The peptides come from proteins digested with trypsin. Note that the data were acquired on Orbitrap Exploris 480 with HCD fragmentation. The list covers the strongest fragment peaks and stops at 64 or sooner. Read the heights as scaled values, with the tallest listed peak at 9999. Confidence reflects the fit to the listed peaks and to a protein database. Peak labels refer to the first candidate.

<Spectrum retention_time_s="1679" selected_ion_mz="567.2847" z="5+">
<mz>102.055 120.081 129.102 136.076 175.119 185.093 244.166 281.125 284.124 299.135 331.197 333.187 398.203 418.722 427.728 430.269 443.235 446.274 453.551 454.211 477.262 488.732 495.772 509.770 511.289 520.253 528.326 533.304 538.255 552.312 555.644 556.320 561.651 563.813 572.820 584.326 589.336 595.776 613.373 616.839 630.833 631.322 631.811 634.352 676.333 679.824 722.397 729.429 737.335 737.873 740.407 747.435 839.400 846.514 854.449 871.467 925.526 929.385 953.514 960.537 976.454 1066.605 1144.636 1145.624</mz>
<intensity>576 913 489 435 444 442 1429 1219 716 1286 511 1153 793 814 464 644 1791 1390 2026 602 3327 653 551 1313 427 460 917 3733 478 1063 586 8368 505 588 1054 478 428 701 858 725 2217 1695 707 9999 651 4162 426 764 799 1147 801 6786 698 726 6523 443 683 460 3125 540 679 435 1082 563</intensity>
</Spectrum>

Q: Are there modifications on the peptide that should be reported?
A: No, nothing to report.

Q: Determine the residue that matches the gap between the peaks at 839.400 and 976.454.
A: Gap: 137.054 | Match: histidine (H) | Residue mass: 137.059

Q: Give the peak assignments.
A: 679.82 is y12^2+, 630.83 is b11^2+, 453.55 is y12^3+, 244.17 is y2, 509.77 is b9^2+, 737.87 is b13^2+, 120.08 is imm F, 737.34 is y13^2+, 284.12 is int. DPA, 595.78 is y10^2+, 839.40 is y7, 976.45 is y8, 488.73 is y8^2+, 676.33 is y6, 430.27 is y4, 102.06 is imm E, 331.20 is y3, 129.10 is y1-H2O, 427.73 is b8-NH3^2+, 520.25 is int. PADVH, 871.47 is b8, 136.08 is imm Y

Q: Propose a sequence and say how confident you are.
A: {"VTAREKGEFIEVDPADVHYMDVSPK": "secure"}

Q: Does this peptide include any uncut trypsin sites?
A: 2 missed: after R4 and K6.

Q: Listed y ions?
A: y2, y3, y4, y6, y7, y8, y10, y12 and y13.

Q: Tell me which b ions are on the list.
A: b8, b9, b11 and b13.

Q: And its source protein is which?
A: DNA-directed RNA polymerase subunit beta (rpoB, B2UQY2), residues 568 to 592.